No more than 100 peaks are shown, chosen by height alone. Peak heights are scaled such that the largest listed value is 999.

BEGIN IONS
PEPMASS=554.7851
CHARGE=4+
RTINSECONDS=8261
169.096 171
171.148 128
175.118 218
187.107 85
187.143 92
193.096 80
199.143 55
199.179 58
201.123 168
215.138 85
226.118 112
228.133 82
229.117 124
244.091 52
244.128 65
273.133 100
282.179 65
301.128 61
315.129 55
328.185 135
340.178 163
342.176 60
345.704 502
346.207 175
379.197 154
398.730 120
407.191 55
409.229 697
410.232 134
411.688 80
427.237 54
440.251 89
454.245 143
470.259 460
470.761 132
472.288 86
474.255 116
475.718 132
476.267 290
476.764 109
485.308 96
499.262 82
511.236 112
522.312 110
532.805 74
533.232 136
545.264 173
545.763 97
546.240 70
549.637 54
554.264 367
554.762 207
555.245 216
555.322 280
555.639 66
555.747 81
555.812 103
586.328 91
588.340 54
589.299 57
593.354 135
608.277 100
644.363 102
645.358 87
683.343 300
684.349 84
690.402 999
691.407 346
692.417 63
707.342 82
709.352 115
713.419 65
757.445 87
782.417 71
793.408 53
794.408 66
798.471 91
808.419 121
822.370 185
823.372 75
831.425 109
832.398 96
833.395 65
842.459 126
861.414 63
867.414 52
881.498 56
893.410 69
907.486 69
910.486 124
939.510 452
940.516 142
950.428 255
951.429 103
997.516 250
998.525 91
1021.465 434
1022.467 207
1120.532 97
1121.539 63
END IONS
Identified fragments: y1 at 175.118, y3 at 409.229, y4 at 522.312, y5 at 593.354, y6 at 690.402, y6 2+ at 345.704, y7 2+ at 427.237, y8 at 910.486, y9 at 997.516, y9 2+ at 499.262, b6 at 608.277, b7 at 707.342, b8 at 822.370, b8 2+ at 411.688, b9 at 893.410, b10 at 950.428, b10 2+ at 475.718, b11 at 1021.465, b11 2+ at 511.236, b12 at 1120.532, int(PA) at 169.096, int(VV-CO) at 171.148, int(VS) at 187.107, int(VV) at 199.143, int(VSG-H2O) at 226.118, int(GAV) at 228.133, int(DAG) at 244.091, int(VSG) at 244.128, int(PAI) at 282.179, int(DAGA) at 315.129, int(VSGY) at 407.191, y6 2+ isotope at 346.207, y3 isotope at 410.232, y6 isotope at 691.407, b8 isotope at 823.372, b10 isotope at 951.429, y9 isotope at 998.525, b11 isotope at 1022.467, b12 isotope at 1121.539
Peptide call: AGIHNDVDAGAVVSGYPAIPHR, 99%
Mods: none
Chemical formula: C97H150N30O30
Monoisotopic mass: 2215.1134 Da
Intensity explained: 47%
Backbone bonds with an ion: 15 of 21
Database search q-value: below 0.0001
Order not shown by the fragments: A1-D6, P20-H21

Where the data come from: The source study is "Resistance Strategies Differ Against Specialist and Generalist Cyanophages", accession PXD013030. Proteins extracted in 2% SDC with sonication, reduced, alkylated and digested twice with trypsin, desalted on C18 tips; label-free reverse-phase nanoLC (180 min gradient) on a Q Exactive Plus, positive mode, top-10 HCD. Conditions of this sample: organism: Synechococcus; treatment: cyanophage infection. The digestion used trypsin. Fragmentation method: HCD.